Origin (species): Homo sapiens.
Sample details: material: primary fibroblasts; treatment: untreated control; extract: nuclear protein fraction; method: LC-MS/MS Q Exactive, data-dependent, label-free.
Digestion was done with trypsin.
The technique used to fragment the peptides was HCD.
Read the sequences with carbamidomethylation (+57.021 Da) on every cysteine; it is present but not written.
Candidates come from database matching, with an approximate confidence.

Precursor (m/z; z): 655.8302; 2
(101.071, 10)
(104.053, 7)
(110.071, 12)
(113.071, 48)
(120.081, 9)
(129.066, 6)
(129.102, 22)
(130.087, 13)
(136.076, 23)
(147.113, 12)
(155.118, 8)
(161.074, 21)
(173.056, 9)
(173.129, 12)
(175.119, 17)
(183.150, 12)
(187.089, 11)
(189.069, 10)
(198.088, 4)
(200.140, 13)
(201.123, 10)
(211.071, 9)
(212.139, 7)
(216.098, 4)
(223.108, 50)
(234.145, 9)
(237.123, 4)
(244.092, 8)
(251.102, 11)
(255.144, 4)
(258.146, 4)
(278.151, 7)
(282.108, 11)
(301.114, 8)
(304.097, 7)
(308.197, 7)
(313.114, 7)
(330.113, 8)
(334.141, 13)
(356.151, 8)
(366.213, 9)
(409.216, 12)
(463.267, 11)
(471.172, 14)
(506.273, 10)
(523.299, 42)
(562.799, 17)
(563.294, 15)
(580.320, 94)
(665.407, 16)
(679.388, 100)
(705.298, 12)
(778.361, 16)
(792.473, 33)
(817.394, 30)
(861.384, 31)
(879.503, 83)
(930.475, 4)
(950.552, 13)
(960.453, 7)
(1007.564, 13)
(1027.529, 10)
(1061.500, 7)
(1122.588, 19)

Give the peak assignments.
175.119 is y1 +R, 523.299 is y5, 580.320 is y6 +G, 679.388 is y7 +V, 792.473 is y8 +I, 879.503 is y9 +S, 950.552 is y10 +A, 1007.564 is y11 +G, 1122.588 is y12 +D, 189.069 is b2 +GM, 304.097 is b3 +D, 255.144 is y2-NH3, 409.216 is y4-NH3, 506.273 is y5-NH3, 563.294 is y6-NH3, 161.074 is a2, 101.071 is int. GA-CO, 129.066 is int. GA, 173.056 is int. DG, 173.129 is int. SI-CO, 198.088 is int. GAS-H2O, 201.123 is int. SI, 216.098 is int. GAS, 244.092 is int. DGA, 104.053 is imm M

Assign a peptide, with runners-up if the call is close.
GMDGASIVGPPGPR
Confidence: almost certain, 99%